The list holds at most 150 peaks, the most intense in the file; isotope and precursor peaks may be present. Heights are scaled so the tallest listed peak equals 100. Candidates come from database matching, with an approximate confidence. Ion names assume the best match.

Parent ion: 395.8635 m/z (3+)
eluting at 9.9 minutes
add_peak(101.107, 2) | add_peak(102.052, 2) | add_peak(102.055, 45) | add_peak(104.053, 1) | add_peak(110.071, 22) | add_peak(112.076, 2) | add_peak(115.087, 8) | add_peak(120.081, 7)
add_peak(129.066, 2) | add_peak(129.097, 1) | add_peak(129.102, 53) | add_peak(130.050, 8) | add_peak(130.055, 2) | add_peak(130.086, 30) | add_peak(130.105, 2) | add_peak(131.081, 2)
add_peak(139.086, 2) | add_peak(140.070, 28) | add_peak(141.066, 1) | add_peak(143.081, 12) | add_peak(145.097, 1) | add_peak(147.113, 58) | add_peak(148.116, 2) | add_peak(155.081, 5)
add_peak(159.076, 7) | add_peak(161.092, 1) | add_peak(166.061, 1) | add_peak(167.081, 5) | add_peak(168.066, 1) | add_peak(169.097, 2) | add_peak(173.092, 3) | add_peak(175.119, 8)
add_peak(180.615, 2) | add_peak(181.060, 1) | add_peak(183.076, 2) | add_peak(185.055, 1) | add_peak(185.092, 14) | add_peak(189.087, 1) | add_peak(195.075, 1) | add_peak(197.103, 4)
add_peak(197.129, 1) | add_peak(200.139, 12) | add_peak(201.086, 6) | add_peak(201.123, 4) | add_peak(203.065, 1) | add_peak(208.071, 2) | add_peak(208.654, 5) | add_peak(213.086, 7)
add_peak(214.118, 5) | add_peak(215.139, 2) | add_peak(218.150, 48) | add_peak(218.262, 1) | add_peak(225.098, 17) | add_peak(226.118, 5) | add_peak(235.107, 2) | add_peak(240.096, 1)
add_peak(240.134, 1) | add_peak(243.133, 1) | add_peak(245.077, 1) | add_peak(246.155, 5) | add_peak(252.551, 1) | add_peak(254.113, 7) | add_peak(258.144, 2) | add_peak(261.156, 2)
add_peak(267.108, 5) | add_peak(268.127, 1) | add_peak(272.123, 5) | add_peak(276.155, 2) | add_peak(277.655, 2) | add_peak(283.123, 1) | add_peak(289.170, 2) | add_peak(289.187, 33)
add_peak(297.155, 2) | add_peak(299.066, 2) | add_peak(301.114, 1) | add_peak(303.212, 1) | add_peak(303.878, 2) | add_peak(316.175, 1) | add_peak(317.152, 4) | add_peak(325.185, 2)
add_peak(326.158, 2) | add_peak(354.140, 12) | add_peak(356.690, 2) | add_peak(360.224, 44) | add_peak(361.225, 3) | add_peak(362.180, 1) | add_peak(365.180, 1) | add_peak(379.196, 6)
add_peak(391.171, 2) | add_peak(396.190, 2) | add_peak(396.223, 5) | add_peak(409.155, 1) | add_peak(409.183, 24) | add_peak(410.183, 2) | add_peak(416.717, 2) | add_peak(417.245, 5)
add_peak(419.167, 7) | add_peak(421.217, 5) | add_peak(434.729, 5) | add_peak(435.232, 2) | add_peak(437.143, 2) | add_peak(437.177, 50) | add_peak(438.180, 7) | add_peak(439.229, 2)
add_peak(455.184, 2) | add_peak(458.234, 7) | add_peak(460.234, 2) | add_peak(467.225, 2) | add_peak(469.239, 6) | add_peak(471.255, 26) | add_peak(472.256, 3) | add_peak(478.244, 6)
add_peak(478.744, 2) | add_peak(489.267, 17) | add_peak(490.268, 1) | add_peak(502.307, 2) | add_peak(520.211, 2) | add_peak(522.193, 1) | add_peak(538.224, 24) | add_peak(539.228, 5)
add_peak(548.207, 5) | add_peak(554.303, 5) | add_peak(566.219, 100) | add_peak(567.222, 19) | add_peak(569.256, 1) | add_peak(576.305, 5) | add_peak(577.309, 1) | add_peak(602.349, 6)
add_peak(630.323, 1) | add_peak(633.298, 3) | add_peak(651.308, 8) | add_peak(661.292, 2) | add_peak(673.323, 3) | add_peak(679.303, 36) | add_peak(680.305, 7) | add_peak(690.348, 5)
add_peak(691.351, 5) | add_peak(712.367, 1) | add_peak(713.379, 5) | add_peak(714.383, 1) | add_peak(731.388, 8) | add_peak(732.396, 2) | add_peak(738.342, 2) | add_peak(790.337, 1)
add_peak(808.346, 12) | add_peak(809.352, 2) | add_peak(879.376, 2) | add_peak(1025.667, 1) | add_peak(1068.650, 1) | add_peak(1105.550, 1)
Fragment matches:
147.113  y1 +K
218.150  y2 +A
289.187  y3 +A
145.097  y3^2
360.224  y4 +A
180.615  y4^2
489.267  y5 +E
602.349  y6 +L
731.388  y7 +E
434.729  y8^2 +H
478.244  y9^2 +S
455.184  b4
129.102  y1-H2O
130.086  y1-NH3
200.139  y2-H2O
201.123  y2-NH3
471.255  y5-H2O
713.379  y7-H2O
469.239  y9-H2O^2
213.086  b2-H2O
437.177  b4-H2O
566.219  b5-H2O
679.303  b6-H2O
808.346  b7-H2O
879.376  b8-H2O
102.055  a1
115.087  int(AA-CO)
143.081  int(AA)
161.092  int(TS-CO)
173.092  int(EA-CO)
183.076  int(EA-H2O)
189.087  int(TS)
197.103  int(SH-CO)
201.086  int(EA)
214.118  int(AAA)
215.139  int(EL-CO)
225.098  int(SH)
243.133  int(EL)
254.113  int(EAA-H2O)
267.108  int(HE)
272.123  int(EAA)
354.140  int(SHE)
467.225  int(SHEL)
101.107  Imm-K
110.071  Imm-H
148.116  y1 iso1
361.225  y4 iso1
435.232  y8^2 iso1
438.180  b4-H2O iso1
472.256  y5-H2O iso1
478.744  y9^2 iso1
490.268  y5 iso1
567.222  b5-H2O iso1
680.305  b6-H2O iso1
714.383  y7-H2O iso1
732.396  y7 iso1
809.352  b7-H2O iso1
Peptide call: ETSHELEAAAK (99%)
PTMs: none; Theoretical neutral mass: 1184.5673 Da; Share of listed intensity explained: 71%; Bond coverage: 9 of 10; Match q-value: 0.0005; Protein match: Coiled-coil domain-containing protein 141 (CCDC141, Q6ZP82); Protein positions: 510-520; Species: Homo sapiens; Measured neutral mass: 1184.569 Da

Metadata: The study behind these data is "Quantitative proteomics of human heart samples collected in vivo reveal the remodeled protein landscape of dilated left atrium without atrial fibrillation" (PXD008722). The sample analysed here came from Homo sapiens. The sample: material: right atrium biopsy; clinical group: mitral valve regurgitation; fraction: 5. Proteolysis was carried out with trypsin. Fragment spectra were generated by HCD and measured on Q Exactive.